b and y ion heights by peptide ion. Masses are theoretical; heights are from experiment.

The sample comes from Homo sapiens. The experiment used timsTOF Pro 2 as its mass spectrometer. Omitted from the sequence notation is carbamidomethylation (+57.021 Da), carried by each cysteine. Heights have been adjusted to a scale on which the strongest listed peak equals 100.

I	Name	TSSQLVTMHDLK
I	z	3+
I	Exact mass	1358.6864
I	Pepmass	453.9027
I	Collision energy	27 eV
260.197 : 74% <y2>; 372.689 : 87% <y6(2+)>; 375.224 : 70% <y3>
404.178 : 14% <b4>; 422.223 : 100% <y7(2+)>; 512.283 : 70% <y4>
586.311 : 54% <y10(2+)>; 629.827 : 53% <y11(2+)>; 643.323 : 47% <y5>
744.371 : 42% <y6>; 843.439 : 59% <y7>; 956.523 : 16% <y8>
$$$$

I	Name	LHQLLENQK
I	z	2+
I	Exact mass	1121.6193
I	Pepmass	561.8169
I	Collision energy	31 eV
251.150 : 44% <b2>; 379.209 : 41% <b3>; 492.293 : 100% <b4>
518.257 : 62% <y4>; 605.377 : 86% <b5>; 631.341 : 17% <y5>
734.420 : 38% <b6>; 744.425 : 55% <y6>; 872.484 : 73% <y7>
$$$$

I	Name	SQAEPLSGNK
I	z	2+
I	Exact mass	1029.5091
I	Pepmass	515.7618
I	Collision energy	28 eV
261.156 : 59% <y2>; 287.135 : 52% <b3>; 318.177 : 26% <y3>
405.209 : 59% <y4>; 416.178 : 49% <b4>; 518.293 : 12% <y5>
615.346 : 100% <y6>; 626.314 : 29% <b6>; 744.389 : 39% <y7>
815.426 : 13% <y8>
$$$$

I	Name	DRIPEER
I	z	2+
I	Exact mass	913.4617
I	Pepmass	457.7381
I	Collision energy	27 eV
385.219 : 43% <b3>; 482.272 : 22% <b4>; 530.257 : 100% <y4>
611.315 : 39% <b5>; 643.341 : 45% <y5>; 740.357 : 78% <b6>
$$$$

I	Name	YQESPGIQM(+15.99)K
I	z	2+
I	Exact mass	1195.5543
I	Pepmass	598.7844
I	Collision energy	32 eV
292.129 : 72% <b2>; 294.148 : 47% <y2>; 421.172 : 69% <b3>
422.207 : 45% <y3>; 508.204 : 41% <b4>; 592.312 : 47% <y5>
662.278 : 29% <b6>; 689.365 : 100% <y6>; 776.397 : 57% <y7>
905.440 : 97% <y8>; 1050.456 : 30% <b9>
$$$$

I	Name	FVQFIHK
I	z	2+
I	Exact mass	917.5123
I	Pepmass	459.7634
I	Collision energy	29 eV
247.144 : 60% <b2>; 284.172 : 26% <y2>; 375.203 : 17% <b3>
397.256 : 26% <y3>; 544.324 : 40% <y4>; 635.355 : 7% <b5>
672.383 : 100% <y5>; 771.451 : 41% <y6>
$$$$